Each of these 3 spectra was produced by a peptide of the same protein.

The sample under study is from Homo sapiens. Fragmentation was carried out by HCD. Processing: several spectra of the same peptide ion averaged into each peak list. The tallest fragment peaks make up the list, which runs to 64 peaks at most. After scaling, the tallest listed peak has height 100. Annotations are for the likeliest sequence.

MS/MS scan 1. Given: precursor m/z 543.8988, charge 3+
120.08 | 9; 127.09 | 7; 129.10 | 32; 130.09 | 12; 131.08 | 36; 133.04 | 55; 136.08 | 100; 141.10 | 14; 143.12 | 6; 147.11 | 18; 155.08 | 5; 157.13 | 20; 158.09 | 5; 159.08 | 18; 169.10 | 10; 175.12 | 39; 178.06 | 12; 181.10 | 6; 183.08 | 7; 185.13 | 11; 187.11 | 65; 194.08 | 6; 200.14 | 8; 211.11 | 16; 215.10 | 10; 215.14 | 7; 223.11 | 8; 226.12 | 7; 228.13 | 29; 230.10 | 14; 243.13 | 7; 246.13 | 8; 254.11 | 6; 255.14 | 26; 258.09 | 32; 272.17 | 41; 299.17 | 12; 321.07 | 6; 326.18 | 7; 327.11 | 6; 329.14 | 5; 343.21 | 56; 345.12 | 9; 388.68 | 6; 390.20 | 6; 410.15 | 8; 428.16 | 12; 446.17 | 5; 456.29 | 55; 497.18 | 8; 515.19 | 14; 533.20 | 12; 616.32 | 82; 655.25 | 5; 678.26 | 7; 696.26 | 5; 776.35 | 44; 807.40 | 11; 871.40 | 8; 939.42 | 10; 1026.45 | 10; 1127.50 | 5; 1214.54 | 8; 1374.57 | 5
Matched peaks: y1 (175.12) | y2 (272.17) | y3 (343.21) | y4 (456.29) | y5 (616.32) | y6 (776.35) | y6^2 (388.68) | y7 (939.42) | y8 (1026.45) | y9 (1127.50) | b2 (159.08) | y1-NH3 (158.09) | y2-NH3 (255.14) | y3-NH3 (326.18) | a2 (131.08) | a3 (228.13) | int. AP-CO (141.10) | int. LA-CO (157.13) | int. AP (169.10) | int. LA (185.13) | int. PC(+57.02)-CO (230.10) | int. PC(+57.02) (258.09) | int. C(+57.02)C(+57.02) (321.07) | int. PC(+57.02)S-H2O (327.11) | int. PC(+57.02)S (345.12) | int. PC(+57.02)ST (446.17) | int. PC(+57.02)STS (533.20) | int. PC(+57.02)STSY (696.26) | immonium C(cam) (133.04) | immonium Y (136.08)
Interpretation: SAPC(+57.02)STSYC(+57.02)C(+57.02)LAPR (almost certain, 99%)

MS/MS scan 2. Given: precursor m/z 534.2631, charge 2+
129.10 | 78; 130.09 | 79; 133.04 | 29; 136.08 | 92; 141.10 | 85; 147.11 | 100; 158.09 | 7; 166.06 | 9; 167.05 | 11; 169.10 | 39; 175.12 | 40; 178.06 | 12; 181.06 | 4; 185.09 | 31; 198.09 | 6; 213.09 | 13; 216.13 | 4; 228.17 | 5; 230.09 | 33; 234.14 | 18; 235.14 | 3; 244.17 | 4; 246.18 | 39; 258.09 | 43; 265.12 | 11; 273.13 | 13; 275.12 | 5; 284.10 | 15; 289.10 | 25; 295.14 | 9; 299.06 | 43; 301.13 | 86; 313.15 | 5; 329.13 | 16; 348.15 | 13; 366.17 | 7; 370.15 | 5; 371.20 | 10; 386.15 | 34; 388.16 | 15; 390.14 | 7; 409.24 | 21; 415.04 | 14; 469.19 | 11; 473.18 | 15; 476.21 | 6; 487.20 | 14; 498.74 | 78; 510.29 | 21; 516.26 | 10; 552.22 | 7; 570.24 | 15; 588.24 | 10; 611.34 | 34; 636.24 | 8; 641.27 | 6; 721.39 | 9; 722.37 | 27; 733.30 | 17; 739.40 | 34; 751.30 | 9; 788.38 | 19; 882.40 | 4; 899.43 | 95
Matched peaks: y1 (147.11) | y2 (246.18) | y3 (409.24) | y4 (510.29) | y5 (611.34) | y6 (739.40) | y7 (899.43) | y8^2 (498.74) | b2 (169.10) | b3 (329.13) | y1-H2O (129.10) | y1-NH3 (130.09) | y2-H2O (228.17) | y6-H2O (721.39) | y6-NH3 (722.37) | y7-NH3 (882.40) | b6-H2O (641.27) | a2 (141.10) | a3 (301.13) | int. PC(+57.02)-CO (230.09) | int. PC(+57.02) (258.09) | int. TY (265.12) | int. C(+57.02)Q (289.10) | int. TTY-H2O (348.15) | int. TTY (366.17) | int. PC(+57.02)Q (386.15) | int. C(+57.02)QT (390.14) | int. PC(+57.02)QT (487.20) | int. PC(+57.02)QTT (588.24) | int. PC(+57.02)QTTY (751.30) | immonium C(cam) (133.04) | immonium Y (136.08)
Interpretation: APC(+57.02)QTTYVK (almost certain, 99%)

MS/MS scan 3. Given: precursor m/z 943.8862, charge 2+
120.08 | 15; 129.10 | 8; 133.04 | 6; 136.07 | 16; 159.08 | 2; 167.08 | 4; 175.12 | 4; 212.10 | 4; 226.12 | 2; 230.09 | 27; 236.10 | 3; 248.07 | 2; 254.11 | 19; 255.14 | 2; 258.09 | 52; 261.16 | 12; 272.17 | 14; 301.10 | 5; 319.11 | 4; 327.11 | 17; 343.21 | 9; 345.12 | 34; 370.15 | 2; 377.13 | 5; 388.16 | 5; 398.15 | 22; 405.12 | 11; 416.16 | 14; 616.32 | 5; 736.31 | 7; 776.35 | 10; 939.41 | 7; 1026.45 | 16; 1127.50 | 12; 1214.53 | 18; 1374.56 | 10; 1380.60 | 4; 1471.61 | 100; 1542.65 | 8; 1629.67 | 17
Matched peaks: y1 (175.12) | y2 (272.17) | y3 (343.21) | y5 (616.32) | y6 (776.35) | y7 (939.41) | y8 (1026.45) | y9 (1127.50) | y10 (1214.53) | y11 (1374.56) | y12 (1471.61) | y12^2 (736.31) | y13 (1542.65) | y14 (1629.67) | b2 (258.09) | b3 (345.12) | b4 (416.16) | y2-NH3 (255.14) | b3-H2O (327.11) | b4-H2O (398.15) | a2 (230.09) | a4 (388.16) | int. SA (159.08) | int. C(+57.02)S (248.07) | int. C(+57.02)SA-H2O (301.10) | int. C(+57.02)SA (319.11) | immonium C(cam) (133.04) | immonium Y (136.07)
Interpretation: PC(+57.02)SAPC(+57.02)STSYC(+57.02)C(+57.02)LAPR (almost certain, 99%)

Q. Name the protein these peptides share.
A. Protein KPLCE (KPLCE, Q5T750).

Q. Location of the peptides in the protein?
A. APCQTTYVK (93-101), PCSAPCSTSYCCLAPR (161-176), SAPCSTSYCCLAPR (163-176).

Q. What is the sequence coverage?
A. 25 of 250 residues; coverage 10%.